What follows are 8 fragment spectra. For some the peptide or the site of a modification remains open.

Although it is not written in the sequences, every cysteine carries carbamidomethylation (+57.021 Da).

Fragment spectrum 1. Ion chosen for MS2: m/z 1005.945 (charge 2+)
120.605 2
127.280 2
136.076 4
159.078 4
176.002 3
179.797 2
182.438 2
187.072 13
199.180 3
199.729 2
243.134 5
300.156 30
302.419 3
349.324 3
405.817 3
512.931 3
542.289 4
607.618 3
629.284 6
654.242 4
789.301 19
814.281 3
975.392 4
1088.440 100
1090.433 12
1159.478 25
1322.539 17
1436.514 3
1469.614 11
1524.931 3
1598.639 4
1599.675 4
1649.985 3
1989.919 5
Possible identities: unassigned

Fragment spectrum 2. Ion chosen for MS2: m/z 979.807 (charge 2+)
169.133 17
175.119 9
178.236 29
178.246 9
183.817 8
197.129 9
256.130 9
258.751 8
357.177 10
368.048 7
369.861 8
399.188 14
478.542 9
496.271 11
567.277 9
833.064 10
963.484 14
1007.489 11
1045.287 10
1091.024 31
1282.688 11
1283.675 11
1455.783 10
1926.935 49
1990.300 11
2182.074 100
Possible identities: unknown

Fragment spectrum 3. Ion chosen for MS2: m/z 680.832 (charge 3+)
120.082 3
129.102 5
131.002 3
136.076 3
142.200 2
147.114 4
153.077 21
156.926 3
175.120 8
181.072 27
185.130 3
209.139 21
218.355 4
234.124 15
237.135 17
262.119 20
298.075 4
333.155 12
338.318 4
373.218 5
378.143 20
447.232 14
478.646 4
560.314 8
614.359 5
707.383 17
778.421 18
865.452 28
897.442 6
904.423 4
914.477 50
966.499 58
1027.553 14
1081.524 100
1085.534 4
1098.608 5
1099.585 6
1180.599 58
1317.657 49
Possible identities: no confident match

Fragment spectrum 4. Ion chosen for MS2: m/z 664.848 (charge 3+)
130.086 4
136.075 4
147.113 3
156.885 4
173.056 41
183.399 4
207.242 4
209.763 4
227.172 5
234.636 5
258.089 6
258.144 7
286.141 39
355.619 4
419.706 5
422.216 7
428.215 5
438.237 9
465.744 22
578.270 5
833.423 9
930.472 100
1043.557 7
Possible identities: no peptide assigned

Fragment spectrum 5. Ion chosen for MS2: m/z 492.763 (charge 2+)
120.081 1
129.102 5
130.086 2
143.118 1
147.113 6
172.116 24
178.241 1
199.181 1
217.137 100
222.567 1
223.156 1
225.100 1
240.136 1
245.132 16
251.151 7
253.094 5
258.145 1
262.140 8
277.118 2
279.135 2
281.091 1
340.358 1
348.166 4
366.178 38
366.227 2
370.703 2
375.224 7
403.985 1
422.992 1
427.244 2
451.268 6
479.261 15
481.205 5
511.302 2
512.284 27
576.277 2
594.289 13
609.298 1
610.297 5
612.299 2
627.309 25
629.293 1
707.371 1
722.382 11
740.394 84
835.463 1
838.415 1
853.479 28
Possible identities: unidentified

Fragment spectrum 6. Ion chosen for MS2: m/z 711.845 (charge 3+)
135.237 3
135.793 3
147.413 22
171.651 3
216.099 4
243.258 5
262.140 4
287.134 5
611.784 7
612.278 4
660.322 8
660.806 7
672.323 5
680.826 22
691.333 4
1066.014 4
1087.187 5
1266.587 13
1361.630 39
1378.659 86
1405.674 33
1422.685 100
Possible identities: unassigned

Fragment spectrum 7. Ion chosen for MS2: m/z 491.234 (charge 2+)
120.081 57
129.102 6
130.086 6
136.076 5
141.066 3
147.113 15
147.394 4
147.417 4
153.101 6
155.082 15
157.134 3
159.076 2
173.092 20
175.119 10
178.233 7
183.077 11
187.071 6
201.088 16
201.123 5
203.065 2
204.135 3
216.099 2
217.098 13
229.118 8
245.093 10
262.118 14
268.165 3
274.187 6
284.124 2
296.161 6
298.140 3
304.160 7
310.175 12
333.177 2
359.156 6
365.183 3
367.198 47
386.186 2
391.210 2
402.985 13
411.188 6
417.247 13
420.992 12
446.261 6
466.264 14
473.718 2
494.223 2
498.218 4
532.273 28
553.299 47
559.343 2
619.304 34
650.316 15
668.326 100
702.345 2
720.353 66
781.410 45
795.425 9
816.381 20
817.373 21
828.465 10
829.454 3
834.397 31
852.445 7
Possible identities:
1. FNTSDIER	0.99
Cleavages seen: 7 of 7
Fragment annotation:
imm. F	120.081
y1	175.119
b2-NH3	245.093
b2	262.118
y2	304.160
y3	417.247
y4	532.273
y5	619.304
y6-H2O	702.345
y6	720.353
y7-H2O	816.381
y7-NH3	817.373
y7	834.397

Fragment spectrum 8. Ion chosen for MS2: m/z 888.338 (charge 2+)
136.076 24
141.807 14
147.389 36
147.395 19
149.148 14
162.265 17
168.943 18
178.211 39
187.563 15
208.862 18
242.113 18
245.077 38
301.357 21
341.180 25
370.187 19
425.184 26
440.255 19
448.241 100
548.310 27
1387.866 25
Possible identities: no reliable match

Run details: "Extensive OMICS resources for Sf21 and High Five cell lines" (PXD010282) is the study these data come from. The study covers Spodoptera frugiperda and Trichoplusia ni. Proteins were subjected to digestion with trypsin. Where isotope peaks gave a fragment's charge, it was converted to its singly charged m/z.